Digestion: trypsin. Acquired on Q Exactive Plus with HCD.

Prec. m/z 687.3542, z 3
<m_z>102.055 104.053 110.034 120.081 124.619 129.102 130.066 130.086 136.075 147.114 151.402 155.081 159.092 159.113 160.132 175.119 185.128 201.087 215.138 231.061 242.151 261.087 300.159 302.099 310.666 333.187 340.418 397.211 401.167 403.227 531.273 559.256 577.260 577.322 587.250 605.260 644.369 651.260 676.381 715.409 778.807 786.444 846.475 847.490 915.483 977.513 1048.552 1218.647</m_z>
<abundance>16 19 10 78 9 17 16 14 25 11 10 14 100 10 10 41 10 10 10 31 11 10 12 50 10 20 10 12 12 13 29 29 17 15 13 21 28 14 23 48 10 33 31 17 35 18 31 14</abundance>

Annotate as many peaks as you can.
Imm-E 102.055; Imm-M 104.053; y1 175.119; b2 231.061; internal AGL 242.151; b3 302.099; y3 333.187; b4 401.167; y6 676.381; y8 846.475; y10 1048.552

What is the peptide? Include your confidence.
DDAVIGEAAGLAMGLVMIGTR
Est. probability: 0.99

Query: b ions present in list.
b2, b3 and b4.

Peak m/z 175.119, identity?
The ion observed at m/z 175.119 is y1. It represents the last residue (R), charge 1+.